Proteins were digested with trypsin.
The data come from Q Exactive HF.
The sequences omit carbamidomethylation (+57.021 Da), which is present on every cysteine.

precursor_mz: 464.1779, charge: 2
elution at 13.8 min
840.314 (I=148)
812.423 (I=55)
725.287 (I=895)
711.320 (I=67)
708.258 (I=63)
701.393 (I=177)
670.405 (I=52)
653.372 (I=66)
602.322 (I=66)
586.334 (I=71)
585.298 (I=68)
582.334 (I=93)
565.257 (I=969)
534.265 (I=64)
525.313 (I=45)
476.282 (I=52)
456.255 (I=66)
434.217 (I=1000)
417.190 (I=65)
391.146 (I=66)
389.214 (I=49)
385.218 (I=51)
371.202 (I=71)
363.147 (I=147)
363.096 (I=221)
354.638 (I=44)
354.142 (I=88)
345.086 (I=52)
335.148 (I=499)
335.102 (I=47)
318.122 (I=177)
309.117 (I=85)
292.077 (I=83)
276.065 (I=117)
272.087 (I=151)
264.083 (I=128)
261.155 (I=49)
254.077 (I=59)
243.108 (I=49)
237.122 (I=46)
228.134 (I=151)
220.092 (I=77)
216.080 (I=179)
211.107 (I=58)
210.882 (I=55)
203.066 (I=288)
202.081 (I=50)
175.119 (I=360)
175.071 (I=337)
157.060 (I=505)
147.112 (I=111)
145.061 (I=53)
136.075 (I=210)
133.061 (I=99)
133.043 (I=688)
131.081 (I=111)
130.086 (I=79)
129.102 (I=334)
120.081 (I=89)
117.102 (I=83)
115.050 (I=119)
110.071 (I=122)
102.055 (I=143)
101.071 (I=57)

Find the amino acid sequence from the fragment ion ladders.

Since the precursor at m/z 464.1779 has charge 2+, its neutral mass is 926.341 Da.

Series: y; read from: C-terminus; start: water plus a proton (19.018):
y1 175.119: +156.101 = R
y2 335.148: +160.029 = C(+57.02)
y3 434.217: +99.069 = V
y4 565.257: +131.040 = M
y5 725.287: +160.030 = C(+57.02)
y6 840.314: +115.027 = D
Last y -> MH+ (whole peptide): 87.03 = S

The b series is read from the N-terminus and starts from a proton (1.007):
b2 203.066: +202.059 = possibly A + M, or D + S
b3 363.096: +160.030 = C(+57.02)

So the match is SDCMVCR, and its mass works out to 926.341 Da.

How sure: 0.99
Fragment ions:
133.043  imm C(cam)
175.071  a2
175.119  y1
203.066  b2
264.083  internal-CM-CO
276.065  internal-DC
292.077  internal-CM
318.122  y2-NH3
335.102  a3
335.148  y2
345.086  b3-H2O
354.638  y5-NH3++
363.096  b3
363.147  y5++
391.146  internal-CMV
417.190  y3-NH3
434.217  y3
565.257  y4
708.258  y5-NH3
725.287  y5
840.314  y6